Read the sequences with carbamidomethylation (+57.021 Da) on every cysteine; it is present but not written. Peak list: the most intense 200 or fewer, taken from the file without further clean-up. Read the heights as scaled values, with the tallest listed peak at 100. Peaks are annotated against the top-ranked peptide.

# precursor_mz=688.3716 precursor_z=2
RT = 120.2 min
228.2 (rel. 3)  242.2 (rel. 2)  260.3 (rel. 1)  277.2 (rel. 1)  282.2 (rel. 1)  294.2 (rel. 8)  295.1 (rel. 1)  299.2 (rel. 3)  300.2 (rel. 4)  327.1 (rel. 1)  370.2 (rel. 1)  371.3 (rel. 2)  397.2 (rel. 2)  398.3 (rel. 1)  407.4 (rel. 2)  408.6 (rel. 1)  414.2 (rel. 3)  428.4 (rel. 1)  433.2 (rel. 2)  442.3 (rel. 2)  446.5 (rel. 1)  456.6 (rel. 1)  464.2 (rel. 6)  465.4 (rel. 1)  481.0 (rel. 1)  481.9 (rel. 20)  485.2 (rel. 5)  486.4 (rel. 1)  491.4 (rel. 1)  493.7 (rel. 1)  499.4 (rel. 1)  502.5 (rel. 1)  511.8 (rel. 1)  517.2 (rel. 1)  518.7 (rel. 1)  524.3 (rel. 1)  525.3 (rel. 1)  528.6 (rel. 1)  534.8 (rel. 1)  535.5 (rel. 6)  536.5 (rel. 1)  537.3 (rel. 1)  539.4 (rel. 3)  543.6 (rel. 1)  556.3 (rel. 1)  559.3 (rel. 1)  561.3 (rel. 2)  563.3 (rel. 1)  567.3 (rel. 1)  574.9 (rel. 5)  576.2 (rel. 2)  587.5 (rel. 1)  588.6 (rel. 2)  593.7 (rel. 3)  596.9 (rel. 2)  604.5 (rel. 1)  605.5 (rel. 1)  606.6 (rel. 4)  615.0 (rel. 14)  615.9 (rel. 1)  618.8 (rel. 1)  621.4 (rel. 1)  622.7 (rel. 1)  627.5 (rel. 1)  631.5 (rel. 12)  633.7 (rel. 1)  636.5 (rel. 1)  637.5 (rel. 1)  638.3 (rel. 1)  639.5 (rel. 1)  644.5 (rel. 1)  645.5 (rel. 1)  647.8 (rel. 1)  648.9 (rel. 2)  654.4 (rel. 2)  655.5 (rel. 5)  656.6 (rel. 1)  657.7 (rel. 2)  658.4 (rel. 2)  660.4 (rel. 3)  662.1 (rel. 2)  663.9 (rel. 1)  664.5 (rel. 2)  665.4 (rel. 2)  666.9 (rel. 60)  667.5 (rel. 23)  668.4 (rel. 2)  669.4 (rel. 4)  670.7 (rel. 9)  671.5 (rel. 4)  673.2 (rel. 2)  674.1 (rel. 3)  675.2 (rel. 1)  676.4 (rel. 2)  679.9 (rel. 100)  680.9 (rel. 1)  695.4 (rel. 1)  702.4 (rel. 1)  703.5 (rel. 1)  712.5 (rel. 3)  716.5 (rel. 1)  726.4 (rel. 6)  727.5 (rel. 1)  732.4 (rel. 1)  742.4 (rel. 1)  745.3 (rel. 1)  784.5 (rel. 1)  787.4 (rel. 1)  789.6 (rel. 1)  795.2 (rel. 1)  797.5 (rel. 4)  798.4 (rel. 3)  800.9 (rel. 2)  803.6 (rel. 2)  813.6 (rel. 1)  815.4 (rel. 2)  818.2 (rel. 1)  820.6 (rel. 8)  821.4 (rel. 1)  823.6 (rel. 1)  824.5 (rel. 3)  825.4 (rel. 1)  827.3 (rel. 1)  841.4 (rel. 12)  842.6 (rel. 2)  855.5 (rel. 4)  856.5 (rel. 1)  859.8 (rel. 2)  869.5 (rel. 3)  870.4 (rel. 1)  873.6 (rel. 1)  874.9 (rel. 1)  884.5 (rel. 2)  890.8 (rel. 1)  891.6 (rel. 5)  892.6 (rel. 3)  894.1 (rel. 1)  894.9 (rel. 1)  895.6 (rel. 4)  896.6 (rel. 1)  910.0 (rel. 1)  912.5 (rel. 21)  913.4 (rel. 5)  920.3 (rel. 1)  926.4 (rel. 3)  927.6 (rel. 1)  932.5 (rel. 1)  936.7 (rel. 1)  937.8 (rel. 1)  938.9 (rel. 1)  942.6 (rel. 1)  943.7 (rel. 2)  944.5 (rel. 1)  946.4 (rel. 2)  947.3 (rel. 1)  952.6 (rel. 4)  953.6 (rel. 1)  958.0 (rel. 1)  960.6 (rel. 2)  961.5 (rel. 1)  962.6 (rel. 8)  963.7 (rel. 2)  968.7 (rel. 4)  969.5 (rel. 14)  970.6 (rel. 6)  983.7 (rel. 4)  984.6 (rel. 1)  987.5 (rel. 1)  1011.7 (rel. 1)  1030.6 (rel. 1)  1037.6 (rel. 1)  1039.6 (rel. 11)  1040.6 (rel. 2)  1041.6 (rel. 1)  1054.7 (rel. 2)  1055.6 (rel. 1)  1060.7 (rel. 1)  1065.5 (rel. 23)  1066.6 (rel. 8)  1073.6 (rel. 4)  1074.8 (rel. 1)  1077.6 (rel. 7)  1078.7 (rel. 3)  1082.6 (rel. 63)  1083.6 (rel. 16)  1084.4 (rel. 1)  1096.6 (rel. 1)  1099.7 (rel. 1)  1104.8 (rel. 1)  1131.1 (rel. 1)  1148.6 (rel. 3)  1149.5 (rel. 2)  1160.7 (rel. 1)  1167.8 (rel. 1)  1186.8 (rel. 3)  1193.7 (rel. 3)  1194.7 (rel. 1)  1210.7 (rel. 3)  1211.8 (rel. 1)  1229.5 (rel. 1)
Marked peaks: y2 +KF (294.2) | y4 +GL (464.2) | y5 +A (535.5) | y6 +E (664.5) | y7 +R (820.6) | y8 +A (891.6) | y9 +A (962.6) | y9^2 (481.9) | y10 +D (1077.6) | y11 +A (1148.6) | y11^2 (574.9) | y12^2 +L (631.5) | b2 +(carb)-AL (228.2) | b3 +A (299.2) | b4 +D (414.2) | b5 +A (485.2) | b7 +AR (712.5) | b8 +E (841.4) | b9 +A (912.5) | b10 +G (969.5) | b11 +L (1082.6) | b12 +K (1210.7) | b8-17 (824.5) | b10-17 (952.6) | b11-17 (1065.5) | b12-17 (1193.7) | b5+i (486.4) | y5+i (536.5) | y7+i (821.4) | b8-17+i (825.4) | b8+i (842.6) | y8+i (892.6) | b9+i (913.4) | b10-17+i (953.6) | y9+i (963.7) | b10+i (970.6) | b11-17+i (1066.6) | y10+i (1078.7) | b11+i (1083.6) | y11+i (1149.5) | b12-17+i (1194.7) | b12+i (1211.8)
Likeliest peptide: (carb)-ALADAAREAGLKF [strong, 90%]
Precursor error: +2.2 ppm; Measured neutral mass: 1374.729 Da; Stretches of unproven order: none

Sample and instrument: The sample was sourced from Bacillus subtilis subsp. subtilis str. 168. The sample: strain: 168 trp+; material: cells; extract: Lys-C digest; method: LTQ Orbitrap Elite, CID. MS2 fragmentation method: CID. Fragments were measured at unit resolution, so match them within 0.5 m/z.